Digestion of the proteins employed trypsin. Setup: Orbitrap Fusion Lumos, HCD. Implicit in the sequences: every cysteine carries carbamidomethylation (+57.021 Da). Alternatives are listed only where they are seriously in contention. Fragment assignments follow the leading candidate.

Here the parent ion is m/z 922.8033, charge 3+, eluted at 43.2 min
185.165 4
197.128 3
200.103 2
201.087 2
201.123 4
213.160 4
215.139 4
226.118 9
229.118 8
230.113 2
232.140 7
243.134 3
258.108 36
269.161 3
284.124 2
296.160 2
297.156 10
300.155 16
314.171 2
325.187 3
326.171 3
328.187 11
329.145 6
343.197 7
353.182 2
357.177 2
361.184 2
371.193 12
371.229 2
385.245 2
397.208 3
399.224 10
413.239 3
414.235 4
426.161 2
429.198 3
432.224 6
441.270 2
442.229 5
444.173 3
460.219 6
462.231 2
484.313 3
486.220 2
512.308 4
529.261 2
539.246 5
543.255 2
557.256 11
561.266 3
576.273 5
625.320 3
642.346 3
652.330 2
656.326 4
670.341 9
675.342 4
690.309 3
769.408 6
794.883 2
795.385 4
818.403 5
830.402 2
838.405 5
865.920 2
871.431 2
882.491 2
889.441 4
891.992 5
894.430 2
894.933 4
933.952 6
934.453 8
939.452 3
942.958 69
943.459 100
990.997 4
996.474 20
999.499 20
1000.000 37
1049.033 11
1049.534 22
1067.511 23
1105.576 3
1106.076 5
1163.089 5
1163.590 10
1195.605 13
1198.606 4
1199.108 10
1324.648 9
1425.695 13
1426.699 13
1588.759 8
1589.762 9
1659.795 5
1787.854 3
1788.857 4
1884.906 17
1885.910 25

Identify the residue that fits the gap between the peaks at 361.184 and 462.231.
Observed difference: 101.047. Matching residue: threonine (T). Residue mass: 101.048.

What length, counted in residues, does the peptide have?
27 residues.

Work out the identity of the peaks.
internal IV-CO = 185.165 | internal GAA = 200.103 | internal AE = 201.087 | internal DI-CO = 201.123 | internal IV = 213.160 | internal EI-CO = 215.139 | internal PGA = 226.118 | internal DI = 229.118 | a3 = 230.113 | y2 = 232.140 | internal EI = 243.134 | b3 = 258.108 | internal AEI-H2O = 296.160 | internal PGAA = 297.156 | internal IAD = 300.155 | internal AEI = 314.171 | internal DIV = 328.187 | a4 = 343.197 | b4-H2O = 353.182 | y3 = 361.184 | b4 = 371.193 | internal ADIV = 399.224 | internal IADI = 413.239 | a5 = 414.235 | internal EIAD = 429.198 | internal DIVL = 441.270 | b5 = 442.229 | internal PGAAY = 460.219 | y4 = 462.231 | a6 = 529.261 | b6-H2O = 539.246 | b6 = 557.256 | internal PGAAYT = 561.266 | y5 = 576.273 | a7 = 642.346 | b7-H2O = 652.330 | b7 = 670.341 | y6 = 675.342 | b8 = 769.408 | y14 2+ = 794.883 | y15 2+ = 830.402 | y7 = 838.405 | y16 2+ = 865.920 | b9 = 882.491 | y17 2+ = 894.430 | y17 2+ isotope = 894.933 | y18-H2O 2+ = 933.952 | y18-NH3 2+ = 934.453 | y8 = 939.452 | y18 2+ = 942.958 | y18 2+ isotope = 943.459 | y9 = 996.474 | y19 2+ = 999.499 | y19 2+ isotope = 1000.000 | y20 2+ = 1049.033 | y20 2+ isotope = 1049.534 | y10 = 1067.511 | y21 2+ = 1105.576 | y21 2+ isotope = 1106.076 | y22 2+ = 1163.089 | y22 2+ isotope = 1163.590 | y11 = 1195.605 | y23 2+ = 1198.606 | y23 2+ isotope = 1199.108 | y12 = 1324.648 | y13 = 1425.695 | y13 isotope = 1426.699 | y14 = 1588.759 | y14 isotope = 1589.762 | y15 = 1659.795 | y17 = 1787.854 | y17 isotope = 1788.857 | y18 = 1884.906 | y18 isotope = 1885.910

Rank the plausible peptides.
GAEIADIVLPGAAYTEKAGTYVNTEGR (confident, 99%)